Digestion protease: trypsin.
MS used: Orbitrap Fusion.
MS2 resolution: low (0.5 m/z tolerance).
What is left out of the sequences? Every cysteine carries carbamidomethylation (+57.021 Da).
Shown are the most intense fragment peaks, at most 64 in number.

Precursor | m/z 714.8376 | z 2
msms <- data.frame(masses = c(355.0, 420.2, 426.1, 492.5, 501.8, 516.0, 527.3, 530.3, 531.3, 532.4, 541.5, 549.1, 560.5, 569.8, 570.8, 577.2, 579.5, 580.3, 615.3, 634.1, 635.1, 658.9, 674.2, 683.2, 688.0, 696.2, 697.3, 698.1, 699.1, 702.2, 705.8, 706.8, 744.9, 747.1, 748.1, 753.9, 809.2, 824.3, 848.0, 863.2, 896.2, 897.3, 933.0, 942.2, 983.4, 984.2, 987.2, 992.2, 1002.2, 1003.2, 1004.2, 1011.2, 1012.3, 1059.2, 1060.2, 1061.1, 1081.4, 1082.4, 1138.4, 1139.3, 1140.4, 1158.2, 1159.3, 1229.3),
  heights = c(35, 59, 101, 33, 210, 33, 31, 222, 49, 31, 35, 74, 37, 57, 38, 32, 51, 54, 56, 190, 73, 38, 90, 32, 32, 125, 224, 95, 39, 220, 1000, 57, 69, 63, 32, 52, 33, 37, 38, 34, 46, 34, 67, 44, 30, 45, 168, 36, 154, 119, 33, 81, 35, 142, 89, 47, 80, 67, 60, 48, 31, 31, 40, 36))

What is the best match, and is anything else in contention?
{"QAAM(ox)DSLFESVSK": 0.99}

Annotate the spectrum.
420.2 (y4), 516.0 (b5-NH3), 549.1 (y5), 696.2 (y6), 705.8 (prec-H2O(2+)), 809.2 (y7), 863.2 (b8-NH3), 896.2 (y8), 992.2 (b9-NH3), 1011.2 (y9), 1012.3 (y9 iso1)

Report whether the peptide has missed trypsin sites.
Count: 0.

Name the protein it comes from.
Pesticidal crystal protein domain-containing protein (KP509_03G009700, A0A8T2V4X4), residues 56 to 68; number of other genes with the same peptide: 4.

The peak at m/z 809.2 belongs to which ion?
m/z 809.2 corresponds to y7, i.e. the last 7 residues (LFESVSK), charge 1+.

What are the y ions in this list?
y4, y5, y6, y7, y8 and y9.